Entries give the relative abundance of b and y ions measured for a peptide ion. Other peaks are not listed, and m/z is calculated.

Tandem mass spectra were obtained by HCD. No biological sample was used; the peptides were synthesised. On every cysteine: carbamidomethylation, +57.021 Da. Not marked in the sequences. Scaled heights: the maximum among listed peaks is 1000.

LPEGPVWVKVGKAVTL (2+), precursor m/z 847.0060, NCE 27
productMz:730.935, h:1000, assignment:b14²⁺
productMz:790.464, h:738, assignment:y15²⁺
productMz:781.459, h:628, assignment:b15²⁺
productMz:681.401, h:291, assignment:b13²⁺
productMz:677.416, h:239, assignment:y13²⁺
productMz:645.882, h:198, assignment:b12²⁺
productMz:815.535, h:182, assignment:y8
productMz:211.144, h:176, assignment:b2
productMz:233.150, h:149, assignment:y2
productMz:593.329, h:142, assignment:b6
productMz:1100.683, h:135, assignment:y10
productMz:878.477, h:131, assignment:b8
productMz:340.187, h:130, assignment:b3
productMz:914.603, h:127, assignment:y9
productMz:588.372, h:127, assignment:y6
productMz:397.208, h:117, assignment:b4
productMz:741.938, h:107, assignment:y14²⁺
productMz:779.409, h:95, assignment:b7
productMz:1353.825, h:84, assignment:y13
productMz:1105.641, h:81, assignment:b10
productMz:1482.868, h:80, assignment:y14
productMz:1296.804, h:78, assignment:y12
productMz:648.906, h:67, assignment:y12²⁺
productMz:687.440, h:64, assignment:y7
productMz:1290.757, h:39, assignment:b12
productMz:531.350, h:34, assignment:y5
productMz:1006.572, h:32, assignment:b9
productMz:1162.662, h:28, assignment:b11
productMz:1361.794, h:26, assignment:b13
productMz:1460.862, h:25, assignment:b14
productMz:550.845, h:22, assignment:y10²⁺
productMz:1579.921, h:19, assignment:y15
productMz:332.218, h:17, assignment:y3
productMz:1199.751, h:15, assignment:y11
productMz:553.324, h:13, assignment:b10²⁺
productMz:132.102, h:13, assignment:y1
productMz:403.255, h:12, assignment:y4

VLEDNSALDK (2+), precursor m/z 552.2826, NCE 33
productMz:891.405, h:1000, assignment:y8
productMz:213.160, h:452, assignment:b2
productMz:762.363, h:325, assignment:y7
productMz:1004.490, h:222, assignment:y9
productMz:647.336, h:135, assignment:y6
productMz:375.224, h:132, assignment:y3
productMz:262.140, h:125, assignment:y2
productMz:446.261, h:71, assignment:y4
productMz:533.293, h:70, assignment:y5
productMz:502.748, h:69, assignment:y9²⁺
productMz:147.113, h:47, assignment:y1
productMz:342.202, h:22, assignment:b3
productMz:457.229, h:9, assignment:b4
productMz:571.272, h:2, assignment:b5
productMz:658.304, h:2, assignment:b6
productMz:729.341, h:2, assignment:b7
productMz:957.452, h:1, assignment:b9

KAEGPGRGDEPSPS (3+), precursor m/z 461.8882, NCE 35
productMz:203.103, h:1000, assignment:y2
productMz:591.281, h:539, assignment:b12²⁺
productMz:499.239, h:293, assignment:b10²⁺
productMz:434.717, h:106, assignment:b9²⁺
productMz:547.765, h:104, assignment:b11²⁺
productMz:997.470, h:41, assignment:b10
productMz:200.139, h:37, assignment:b2
productMz:329.182, h:34, assignment:b3
productMz:868.427, h:21, assignment:b9
productMz:998.454, h:19, assignment:y10
productMz:106.050, h:15, assignment:y1
productMz:386.203, h:13, assignment:b4
productMz:290.135, h:11, assignment:y3
productMz:1055.475, h:6, assignment:y11
productMz:387.187, h:3, assignment:y4

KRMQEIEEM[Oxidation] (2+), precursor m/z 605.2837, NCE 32
productMz:166.053, h:1000, assignment:y1
productMz:544.302, h:109, assignment:b4
productMz:295.096, h:95, assignment:y2
productMz:285.203, h:66, assignment:b2
productMz:393.718, h:50, assignment:b6²⁺
productMz:337.176, h:39, assignment:b5²⁺
productMz:522.761, h:36, assignment:b8²⁺
productMz:458.239, h:26, assignment:b7²⁺
productMz:416.244, h:24, assignment:b3
productMz:272.655, h:15, assignment:b4²⁺